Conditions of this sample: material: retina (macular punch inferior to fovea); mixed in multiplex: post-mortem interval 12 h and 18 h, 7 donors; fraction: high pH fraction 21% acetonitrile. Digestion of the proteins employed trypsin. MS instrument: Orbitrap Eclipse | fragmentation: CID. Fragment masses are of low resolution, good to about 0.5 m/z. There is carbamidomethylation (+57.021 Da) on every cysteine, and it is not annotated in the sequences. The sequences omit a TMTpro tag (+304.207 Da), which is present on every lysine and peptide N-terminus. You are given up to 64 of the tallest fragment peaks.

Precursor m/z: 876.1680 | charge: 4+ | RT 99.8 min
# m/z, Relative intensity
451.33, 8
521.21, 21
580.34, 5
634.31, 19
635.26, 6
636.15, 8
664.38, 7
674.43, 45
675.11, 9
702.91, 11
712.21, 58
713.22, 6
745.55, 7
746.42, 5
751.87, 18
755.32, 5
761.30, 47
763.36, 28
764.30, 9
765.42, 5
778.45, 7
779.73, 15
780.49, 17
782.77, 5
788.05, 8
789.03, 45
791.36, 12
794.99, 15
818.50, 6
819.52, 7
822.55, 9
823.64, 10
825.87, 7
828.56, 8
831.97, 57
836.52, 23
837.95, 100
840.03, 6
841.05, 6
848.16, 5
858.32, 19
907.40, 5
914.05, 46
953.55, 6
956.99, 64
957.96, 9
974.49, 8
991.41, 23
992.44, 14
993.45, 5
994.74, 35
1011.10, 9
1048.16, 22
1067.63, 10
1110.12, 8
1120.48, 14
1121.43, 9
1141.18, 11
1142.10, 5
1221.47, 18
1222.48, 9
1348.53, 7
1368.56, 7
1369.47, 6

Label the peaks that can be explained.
[(521.21, "y3 +CWR"), (634.31, "y4 +I"), (763.36, "y5 +E"), (991.41, "y7 +LD"), (1120.48, "y8 +E"), (1221.47, "y9 +T"), (1368.56, "y10 +F"), (818.50, "b5"), (836.52, "b12^2"), (953.55, "b14^2 +PH"), (1011.10, "b15^2 +D"), (674.43, "b15^3"), (1067.63, "b16^2 +L"), (712.21, "b16^3"), (1141.18, "b17^2 +F"), (761.30, "b17^3"), (794.99, "b18^3 +T"), (837.95, "b19^3 +E"), (914.05, "b21^3 +LD"), (956.99, "b22^3 +E"), (994.74, "b23^3 +I"), (1048.16, "b24^3 +C"), (1110.12, "b25^3 +W"), (974.49, "y7-NH3"), (635.26, "y4 M+1"), (764.30, "y5 M+1"), (992.44, "y7 M+1"), (1121.43, "y8 M+1"), (1222.48, "y9 M+1"), (1369.47, "y10 M+1")]

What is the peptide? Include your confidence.
ILGTEDDDEEHIPHDLFTELDEICWR - confident, 99%

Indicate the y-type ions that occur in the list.
y3, y4, y5, y7, y8, y9 and y10.

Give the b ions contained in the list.
b5, b12, b14, b15, b16, b17, b18, b19, b21, b22, b23, b24 and b25.

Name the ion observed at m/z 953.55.
The ion at m/z 953.55 is b14^2, corresponding to the first 14 residues (ILGTEDDDEEHIPH), charge 2+.